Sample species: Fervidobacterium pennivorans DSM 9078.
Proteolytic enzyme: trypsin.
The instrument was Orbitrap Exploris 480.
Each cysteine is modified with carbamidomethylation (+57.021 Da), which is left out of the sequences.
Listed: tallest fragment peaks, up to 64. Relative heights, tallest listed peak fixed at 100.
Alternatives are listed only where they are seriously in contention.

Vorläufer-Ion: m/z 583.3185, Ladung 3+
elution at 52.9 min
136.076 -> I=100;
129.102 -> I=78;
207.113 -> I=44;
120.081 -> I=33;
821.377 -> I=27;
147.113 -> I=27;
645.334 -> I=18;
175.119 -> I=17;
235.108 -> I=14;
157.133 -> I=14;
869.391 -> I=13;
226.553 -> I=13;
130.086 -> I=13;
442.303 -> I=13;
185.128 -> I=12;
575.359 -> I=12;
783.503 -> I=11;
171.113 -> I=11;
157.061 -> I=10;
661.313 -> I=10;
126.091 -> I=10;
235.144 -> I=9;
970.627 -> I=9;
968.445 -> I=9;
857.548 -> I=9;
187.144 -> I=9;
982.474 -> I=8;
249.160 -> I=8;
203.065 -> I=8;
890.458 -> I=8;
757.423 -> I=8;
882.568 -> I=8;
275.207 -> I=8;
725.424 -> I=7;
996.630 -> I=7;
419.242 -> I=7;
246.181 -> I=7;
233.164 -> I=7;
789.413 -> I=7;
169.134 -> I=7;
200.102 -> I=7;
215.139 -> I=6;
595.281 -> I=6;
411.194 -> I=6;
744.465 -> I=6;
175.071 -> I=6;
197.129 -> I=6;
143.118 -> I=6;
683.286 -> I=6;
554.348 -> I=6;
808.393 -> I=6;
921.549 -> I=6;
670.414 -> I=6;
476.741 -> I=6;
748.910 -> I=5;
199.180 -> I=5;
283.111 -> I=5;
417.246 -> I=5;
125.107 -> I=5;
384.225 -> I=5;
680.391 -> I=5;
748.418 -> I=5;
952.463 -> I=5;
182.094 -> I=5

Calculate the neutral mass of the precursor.
Mass (neutral) 1746.934 Da, computed as (m/z − 1.00728) × 3.

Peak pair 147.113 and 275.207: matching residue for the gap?
The residue matching the gap of 128.094 is lysine (K), residue mass 128.095.

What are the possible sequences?
AYENYHLLIENIKK, 0.99

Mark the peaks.
147.113: y1 +K, 275.207: y2 +K, 744.465: y6, 857.548: y7 +L, 970.627: y8 +L, 554.348: y9^2 +H, 757.423: y12^2 +ENY, 235.108: b2 +AY, 129.102: y1-H2O, 130.086: y1-NH3, 748.418: y12-H2O^2, 748.910: y12-NH3^2, 207.113: a2, 136.076: immonium Y

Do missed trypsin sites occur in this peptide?
Missed cleavage count: 1; located after K13.

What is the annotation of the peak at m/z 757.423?
The peak at m/z 757.423 is y12^2: the last 12 residues (ENYHLLIENIKK), charge 2+.

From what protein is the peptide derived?
Glycosyl transferase group 1 (Ferpe_1110, H9UCG9), residues 329 to 342.